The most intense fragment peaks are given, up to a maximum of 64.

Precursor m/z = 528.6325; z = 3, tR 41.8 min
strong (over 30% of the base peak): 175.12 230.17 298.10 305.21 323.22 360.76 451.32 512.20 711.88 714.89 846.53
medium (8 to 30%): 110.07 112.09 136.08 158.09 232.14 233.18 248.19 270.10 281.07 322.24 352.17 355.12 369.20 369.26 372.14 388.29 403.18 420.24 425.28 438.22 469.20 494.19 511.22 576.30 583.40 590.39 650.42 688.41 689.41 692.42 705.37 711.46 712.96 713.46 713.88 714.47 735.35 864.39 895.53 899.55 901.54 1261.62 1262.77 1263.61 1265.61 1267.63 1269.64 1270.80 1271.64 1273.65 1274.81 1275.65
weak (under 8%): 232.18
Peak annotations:
451.32: y1+ +K[TMTpro]
360.76: y3++ +LR
425.28: y4++ +E
420.24: b1+ +[TMTpro]-D
735.35: b4+ +EAD
864.39: b5+ +E
590.39: y2-NH3+
112.09: R-NH3 immonium
305.21: cleaved tag
Best hit: [TMTpro]-DEADELRK[TMTpro], very likely, 90%
Modified residues: a TMTpro tag on the N-terminus and a TMTpro tag on K8
Chemical formula: C55[13C]14H116N14[15N]4O23
Precursor mass error: -3.5 ppm
Explained intensity: 16%
Cleavages seen: 4 of 7
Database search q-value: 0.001
Source protein: Apolipoprotein L2 (APOL2, Q9BQE5)
Position in protein: 47-54
Taxon: Homo sapiens
Measured neutral mass: 1582.876 Da
Stretches of unproven order: E2-D4, L6-R7

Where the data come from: The analysed material came from Homo sapiens. Digestion: trypsin. Precursors were fragmented using HCD; instrument: Orbitrap Exploris 480.